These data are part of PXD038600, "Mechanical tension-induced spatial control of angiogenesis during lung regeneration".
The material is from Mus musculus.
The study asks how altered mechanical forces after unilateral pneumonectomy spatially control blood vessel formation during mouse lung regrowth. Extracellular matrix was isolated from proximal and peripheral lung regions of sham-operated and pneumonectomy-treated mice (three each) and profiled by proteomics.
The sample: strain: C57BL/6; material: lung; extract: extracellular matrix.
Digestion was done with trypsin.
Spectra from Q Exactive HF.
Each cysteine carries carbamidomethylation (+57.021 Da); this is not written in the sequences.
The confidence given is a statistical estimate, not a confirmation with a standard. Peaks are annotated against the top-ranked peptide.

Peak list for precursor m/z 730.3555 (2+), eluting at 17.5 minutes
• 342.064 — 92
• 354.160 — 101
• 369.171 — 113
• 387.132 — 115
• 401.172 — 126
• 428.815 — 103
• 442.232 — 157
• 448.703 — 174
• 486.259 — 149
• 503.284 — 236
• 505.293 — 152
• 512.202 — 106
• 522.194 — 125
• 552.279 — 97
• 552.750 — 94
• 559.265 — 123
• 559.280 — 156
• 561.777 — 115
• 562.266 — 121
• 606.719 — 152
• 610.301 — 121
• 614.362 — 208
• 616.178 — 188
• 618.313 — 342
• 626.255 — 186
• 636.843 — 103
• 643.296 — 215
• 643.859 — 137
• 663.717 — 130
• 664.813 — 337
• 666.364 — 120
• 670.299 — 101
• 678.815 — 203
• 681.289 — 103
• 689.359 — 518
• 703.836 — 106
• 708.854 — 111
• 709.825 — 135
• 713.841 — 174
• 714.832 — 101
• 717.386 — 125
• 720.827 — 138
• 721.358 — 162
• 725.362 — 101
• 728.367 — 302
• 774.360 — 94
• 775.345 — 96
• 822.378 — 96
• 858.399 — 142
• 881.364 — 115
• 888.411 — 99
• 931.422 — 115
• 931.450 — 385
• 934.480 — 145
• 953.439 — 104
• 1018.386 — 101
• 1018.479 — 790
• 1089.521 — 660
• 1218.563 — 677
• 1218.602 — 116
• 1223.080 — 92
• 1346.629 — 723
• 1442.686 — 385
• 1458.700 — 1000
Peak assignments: {"354.16": "b3-NH3", "401.17": "internal ASNQ", "442.23": "b4", "486.26": "y4-NH3", "503.28": "y4", "618.31": "y5", "643.30": "b6", "664.81": "y12-H2O++", "689.36": "y6", "721.36": "precursor-H2O++", "931.45": "y8", "1018.48": "y9", "1089.52": "y10", "1218.56": "y11", "1346.63": "y12"}
Peptide matches:
- LQEASNQADSLQR (99%)
Mods: none | Precursor error: -6.7 ppm | Matched intensity: 43% | Source protein: Ciliary rootlet coiled-coil protein 2 (Crocc2, F6XLV1) | Protein's organism: Mus musculus | Observed mass: 1458.696 Da